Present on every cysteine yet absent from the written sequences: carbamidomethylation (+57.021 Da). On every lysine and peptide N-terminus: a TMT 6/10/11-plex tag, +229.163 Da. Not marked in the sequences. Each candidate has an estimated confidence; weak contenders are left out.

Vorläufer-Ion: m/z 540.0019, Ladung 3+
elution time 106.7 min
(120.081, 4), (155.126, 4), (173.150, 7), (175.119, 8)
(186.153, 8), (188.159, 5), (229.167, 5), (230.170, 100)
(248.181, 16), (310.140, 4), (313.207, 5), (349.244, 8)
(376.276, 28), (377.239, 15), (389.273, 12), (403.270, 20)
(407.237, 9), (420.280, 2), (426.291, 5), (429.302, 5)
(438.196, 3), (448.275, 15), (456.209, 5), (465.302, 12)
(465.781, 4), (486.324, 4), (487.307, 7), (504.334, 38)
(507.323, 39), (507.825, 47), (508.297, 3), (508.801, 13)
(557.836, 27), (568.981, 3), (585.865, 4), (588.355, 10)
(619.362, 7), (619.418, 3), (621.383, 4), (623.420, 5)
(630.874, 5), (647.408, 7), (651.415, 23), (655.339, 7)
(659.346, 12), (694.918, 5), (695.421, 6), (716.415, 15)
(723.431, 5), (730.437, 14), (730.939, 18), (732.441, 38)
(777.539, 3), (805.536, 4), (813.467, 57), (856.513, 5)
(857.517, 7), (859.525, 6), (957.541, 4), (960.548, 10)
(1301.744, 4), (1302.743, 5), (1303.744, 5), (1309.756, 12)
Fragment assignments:
  120.081 imm. F
  230.170 tag ion
  310.140 internal PPD
  349.244 a1
  376.276 y1
  377.239 b1
  403.270 b3++
  407.237 y5++
  420.280 a2
  438.196 internal PPDQ
  448.275 b2
  486.324 y2-H2O
  487.307 y2-NH3
  504.334 y2
  557.836 b6++
  585.865 y6++
  619.362 y3
  621.383 y7++
  716.415 y4
  777.539 a3
  805.536 b3
  813.467 y5
Possible sequences:
- FAKPPDQK, firm
Modifications: only the fixed ones
Chemical formula: C67[13C]12H127N14[15N]3O18
Calculated monoisotopic mass: 1616.9859 Da
Backbone bonds with an ion: 7 of 7
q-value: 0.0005
Species: Homo sapiens
Measured neutral mass: 1616.984 Da
Cleavage: one end was not made by the enzyme
Stretches of unproven order: none

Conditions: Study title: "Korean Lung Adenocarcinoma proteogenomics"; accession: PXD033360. The analysed material came from Homo sapiens. Sample conditions: material: lung tissue; clinical group: never-smoker lung adenocarcinoma without EGFR or ALK alteration; extract: tryptic peptides, high-pH reversed-phase fraction, global proteome; fraction: 21. Digestion enzyme: trypsin. Instrument used: Q Exactive. Fragmentation used: HCD.